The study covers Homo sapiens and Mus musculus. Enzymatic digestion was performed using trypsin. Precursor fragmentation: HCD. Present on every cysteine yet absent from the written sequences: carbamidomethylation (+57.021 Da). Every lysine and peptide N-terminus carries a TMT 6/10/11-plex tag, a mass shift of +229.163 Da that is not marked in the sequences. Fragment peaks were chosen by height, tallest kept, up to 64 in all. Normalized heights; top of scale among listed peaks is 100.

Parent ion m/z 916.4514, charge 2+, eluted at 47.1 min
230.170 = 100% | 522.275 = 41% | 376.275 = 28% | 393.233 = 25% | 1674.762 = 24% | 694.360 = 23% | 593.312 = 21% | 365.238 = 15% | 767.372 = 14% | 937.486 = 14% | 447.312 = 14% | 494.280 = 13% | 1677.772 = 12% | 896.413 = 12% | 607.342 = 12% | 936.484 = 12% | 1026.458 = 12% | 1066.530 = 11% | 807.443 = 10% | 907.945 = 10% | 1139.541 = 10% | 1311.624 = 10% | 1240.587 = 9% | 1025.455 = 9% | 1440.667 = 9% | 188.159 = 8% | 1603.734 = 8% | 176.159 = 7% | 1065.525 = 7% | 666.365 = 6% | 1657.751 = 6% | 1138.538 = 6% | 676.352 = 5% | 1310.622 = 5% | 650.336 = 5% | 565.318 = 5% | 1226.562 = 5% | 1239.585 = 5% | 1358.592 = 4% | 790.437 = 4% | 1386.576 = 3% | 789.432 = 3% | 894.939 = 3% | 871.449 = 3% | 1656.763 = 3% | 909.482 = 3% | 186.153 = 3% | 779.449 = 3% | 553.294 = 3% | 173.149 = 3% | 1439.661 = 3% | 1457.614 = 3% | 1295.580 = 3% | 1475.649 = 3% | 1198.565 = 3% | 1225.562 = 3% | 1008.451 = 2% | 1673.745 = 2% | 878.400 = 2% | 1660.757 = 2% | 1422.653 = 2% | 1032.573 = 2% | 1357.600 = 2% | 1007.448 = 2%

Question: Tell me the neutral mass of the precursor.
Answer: 1830.888 Da [(m/z − 1.00728) × 2].

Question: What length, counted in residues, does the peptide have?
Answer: Residues: 11.

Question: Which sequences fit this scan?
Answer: YEATLEECCAK
Est. probability: 99%

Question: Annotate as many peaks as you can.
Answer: [(376.275, "y(1)"), (447.312, "y(2)"), (607.342, "y(3)"), (767.372, "y(4)"), (896.413, "y(5)"), (1025.455, "y(6)"), (1138.538, "y(7)"), (1239.585, "y(8)"), (1310.622, "y(9)"), (1439.661, "y(10)"), (393.233, "b(1)"), (522.275, "b(2)"), (593.312, "b(3)"), (694.360, "b(4)"), (807.443, "b(5)"), (936.484, "b(6)"), (1065.525, "b(7)"), (1225.562, "b(8)"), (878.400, "y(5)-H2O"), (1007.448, "y(6)-H2O"), (1422.653, "y(10)-NH3"), (676.352, "b(4)-H2O"), (789.432, "b(5)-H2O"), (365.238, "a(1)"), (494.280, "a(2)"), (565.318, "a(3)"), (666.365, "a(4)"), (779.449, "a(5)"), (907.945, "parent-NH3^2"), (230.170, "cleaved tag")]

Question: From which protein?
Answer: Albumin (ALB, P02769, Bos taurus), residues 376 to 386.

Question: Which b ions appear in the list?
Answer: b1, b2, b3, b4, b5, b6, b7 and b8.

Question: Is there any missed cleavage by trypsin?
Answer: No missed cleavages.

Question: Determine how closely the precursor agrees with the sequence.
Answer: theoretical_mz=916.4522; error=-0.8 ppm.